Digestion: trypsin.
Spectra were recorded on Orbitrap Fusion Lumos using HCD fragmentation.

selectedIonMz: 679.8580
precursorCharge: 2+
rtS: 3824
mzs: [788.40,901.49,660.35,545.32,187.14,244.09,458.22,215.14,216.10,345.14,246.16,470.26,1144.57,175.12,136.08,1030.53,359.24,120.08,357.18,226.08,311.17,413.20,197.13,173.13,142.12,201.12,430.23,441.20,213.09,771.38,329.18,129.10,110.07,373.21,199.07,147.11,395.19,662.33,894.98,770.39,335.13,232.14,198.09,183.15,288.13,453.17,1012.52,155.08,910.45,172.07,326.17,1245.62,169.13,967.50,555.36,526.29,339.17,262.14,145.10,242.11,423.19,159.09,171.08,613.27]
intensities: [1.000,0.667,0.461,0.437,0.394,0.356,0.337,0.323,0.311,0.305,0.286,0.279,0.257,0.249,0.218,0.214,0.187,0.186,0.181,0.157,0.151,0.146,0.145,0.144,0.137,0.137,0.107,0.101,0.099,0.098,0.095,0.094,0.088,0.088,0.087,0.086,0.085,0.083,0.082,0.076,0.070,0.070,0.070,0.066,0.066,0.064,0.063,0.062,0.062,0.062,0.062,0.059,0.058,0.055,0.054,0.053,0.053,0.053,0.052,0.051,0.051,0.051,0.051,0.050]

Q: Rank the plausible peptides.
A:
#1 ITNEIQDWIAR, 99%

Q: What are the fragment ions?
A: imm(W) = 159.09 | y1 = 175.12 | a2 = 187.14 | b2-H2O = 197.13 | internal TN-H2O = 198.09 | b2 = 215.14 | internal TN = 216.10 | internal NE-H2O = 226.08 | internal NE = 244.09 | y2 = 246.16 | b3-H2O = 311.17 | b3 = 329.18 | internal NEI-H2O = 339.17 | internal TNE = 345.14 | internal NEI = 357.18 | y3 = 359.24 | a4 = 430.23 | b4-NH3 = 441.20 | b4 = 458.22 | y4 = 545.32 | y5 = 660.35 | y6-H2O = 770.39 | y6-NH3 = 771.38 | y6 = 788.40 | y7 = 901.49 | y8-H2O = 1012.52 | y8 = 1030.53 | y9 = 1144.57 | y10 = 1245.62